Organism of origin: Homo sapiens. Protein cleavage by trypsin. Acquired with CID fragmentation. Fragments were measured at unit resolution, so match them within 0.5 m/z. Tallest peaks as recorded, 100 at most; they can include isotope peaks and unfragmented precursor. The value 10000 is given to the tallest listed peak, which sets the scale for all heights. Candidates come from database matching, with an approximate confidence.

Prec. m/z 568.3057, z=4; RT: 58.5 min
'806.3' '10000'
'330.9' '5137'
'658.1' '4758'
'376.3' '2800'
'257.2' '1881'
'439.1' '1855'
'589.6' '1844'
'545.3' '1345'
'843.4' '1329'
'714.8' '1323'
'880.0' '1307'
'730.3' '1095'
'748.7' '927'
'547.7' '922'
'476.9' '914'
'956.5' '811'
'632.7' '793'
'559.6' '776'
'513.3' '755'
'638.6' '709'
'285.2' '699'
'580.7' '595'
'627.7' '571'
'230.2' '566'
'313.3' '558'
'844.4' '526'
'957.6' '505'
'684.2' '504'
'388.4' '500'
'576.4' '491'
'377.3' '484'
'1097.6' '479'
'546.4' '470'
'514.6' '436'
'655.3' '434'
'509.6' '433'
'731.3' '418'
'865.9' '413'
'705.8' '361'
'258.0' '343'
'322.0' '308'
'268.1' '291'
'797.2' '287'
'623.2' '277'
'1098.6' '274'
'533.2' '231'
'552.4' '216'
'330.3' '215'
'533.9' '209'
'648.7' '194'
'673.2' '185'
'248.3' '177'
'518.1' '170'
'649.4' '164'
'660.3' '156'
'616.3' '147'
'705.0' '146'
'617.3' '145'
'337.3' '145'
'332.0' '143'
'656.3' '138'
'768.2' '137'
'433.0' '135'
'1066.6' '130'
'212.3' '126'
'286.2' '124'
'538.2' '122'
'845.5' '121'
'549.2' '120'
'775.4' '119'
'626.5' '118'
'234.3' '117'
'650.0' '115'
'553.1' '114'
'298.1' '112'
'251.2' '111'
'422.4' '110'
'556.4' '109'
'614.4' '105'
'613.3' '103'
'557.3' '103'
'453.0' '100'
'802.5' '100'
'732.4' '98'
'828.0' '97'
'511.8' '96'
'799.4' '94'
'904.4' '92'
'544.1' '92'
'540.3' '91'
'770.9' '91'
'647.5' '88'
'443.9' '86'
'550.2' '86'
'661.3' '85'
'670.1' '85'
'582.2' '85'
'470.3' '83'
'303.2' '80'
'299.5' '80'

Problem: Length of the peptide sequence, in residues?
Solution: It contains 16 residues.

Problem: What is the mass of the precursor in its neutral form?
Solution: Neutral mass: 2269.194 Da; formula: (m/z − 1.00728) × 4.

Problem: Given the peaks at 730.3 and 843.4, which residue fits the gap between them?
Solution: The observed gap, 113.1, agrees with the residue mass of leucine or isoleucine (L/I), 113.1.

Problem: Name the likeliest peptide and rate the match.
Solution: [TMT6plex]-TVDAGGLIHC[Carbamidomethyl]IEDFHK[TMT6plex]
Certainty: 99%

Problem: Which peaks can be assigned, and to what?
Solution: y1 (376.3); y2 (513.3); y2 2+ (257.2); y3 2+ (330.9); y7 2+ (589.6); y8 2+ (658.1); y8 3+ (439.1); y9 2+ (714.8); y9 3+ (476.9); b3 (545.3); b6 (730.3); b7 (843.4); b8 (956.5); b9 2+ (547.7); b12 2+ (748.7); b13 2+ (806.3); b5-H2O (655.3); y1 M+1 (377.3); b3 M+1 (546.4); b5-H2O M+1 (656.3); b6 M+1 (731.3); b7 M+1 (844.4); b8 M+1 (957.6)

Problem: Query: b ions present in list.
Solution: b3, b6, b7, b8, b9, b12 and b13.

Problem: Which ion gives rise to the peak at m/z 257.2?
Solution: m/z 257.2, ion y2 2+, the last 2 residues (HK), charge 2+.

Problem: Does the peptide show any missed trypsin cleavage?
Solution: None present.

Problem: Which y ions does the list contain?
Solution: y1, y2, y3, y7, y8 and y9.